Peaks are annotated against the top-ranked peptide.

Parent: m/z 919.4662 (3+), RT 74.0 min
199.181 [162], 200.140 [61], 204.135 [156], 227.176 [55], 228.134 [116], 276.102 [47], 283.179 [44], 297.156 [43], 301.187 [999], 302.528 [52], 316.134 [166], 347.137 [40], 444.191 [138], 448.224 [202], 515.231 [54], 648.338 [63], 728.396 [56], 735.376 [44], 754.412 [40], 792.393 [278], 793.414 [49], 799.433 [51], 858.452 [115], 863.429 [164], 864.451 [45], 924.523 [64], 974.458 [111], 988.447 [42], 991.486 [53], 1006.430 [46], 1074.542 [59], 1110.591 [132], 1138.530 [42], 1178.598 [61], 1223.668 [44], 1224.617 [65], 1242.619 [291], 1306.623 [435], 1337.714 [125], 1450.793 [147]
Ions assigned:
204.135,y2
301.187,y3
448.224,y4
648.338,y6
735.376,y7
792.393,y8
863.429,y9
991.486,y10
1138.530,y11
1306.623,y13
1178.598,y24^2
227.176,b2
754.412,b8
924.523,b10
1110.591,b12
1223.668,b13
1337.714,b14
1450.793,b15
283.179,y3-18
728.396,y8-64
799.433,y9-64
974.458,y10-17
1242.619,y13-64
793.414,b9-18
199.181,a2
200.140,int. IN-28
228.134,int. IN
276.102,int. M(+15.99)Q
297.156,int. PQA
316.134,int. PAM(+15.99)
347.137,int. AM(+15.99)Q
444.191,int. PAM(+15.99)Q
515.231,int. PAM(+15.99)QA
First choice: LLSSGPQAGLGEINLPAM(+15.99)QAGSSIM(+15.99)PGK
ID confidence: secure, 99%
Calculated mass: 2755.3885 Da
Intensity explained: 91%
Bond coverage: 17 of 27

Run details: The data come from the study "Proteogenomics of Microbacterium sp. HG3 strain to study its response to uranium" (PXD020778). Origin (species): Microbacterium sp. Sample conditions: strain: HG3. Protease used: trypsin. Data acquired on Q Exactive HF.